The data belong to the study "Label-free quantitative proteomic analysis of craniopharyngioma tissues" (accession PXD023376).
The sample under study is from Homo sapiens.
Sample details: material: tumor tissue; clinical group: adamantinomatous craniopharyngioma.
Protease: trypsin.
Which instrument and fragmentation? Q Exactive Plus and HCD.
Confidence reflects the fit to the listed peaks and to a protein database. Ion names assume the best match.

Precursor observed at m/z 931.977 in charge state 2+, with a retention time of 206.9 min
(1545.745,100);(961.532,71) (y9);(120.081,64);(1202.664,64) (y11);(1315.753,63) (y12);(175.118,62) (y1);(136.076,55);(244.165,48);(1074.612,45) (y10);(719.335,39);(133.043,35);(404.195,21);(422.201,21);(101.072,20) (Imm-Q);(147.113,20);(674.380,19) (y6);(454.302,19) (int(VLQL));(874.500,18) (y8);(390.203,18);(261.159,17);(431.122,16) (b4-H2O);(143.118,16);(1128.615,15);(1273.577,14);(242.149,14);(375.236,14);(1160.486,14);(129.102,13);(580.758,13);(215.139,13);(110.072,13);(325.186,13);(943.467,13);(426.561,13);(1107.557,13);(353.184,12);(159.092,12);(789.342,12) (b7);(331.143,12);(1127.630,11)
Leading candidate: MDDSVLQLSTVASELVR (probable)
Modified residues: none; Explained intensity: 38%; Backbone bonds with an ion: 7 of 16; Source protein: Sorting nexin-33 (SNX33, Q8WV41); Location: 388-404; Taxon: Homo sapiens; Observed mass: 1861.939 Da; Residues the ladder does not order: M1-V5, T10-V11, A12-V16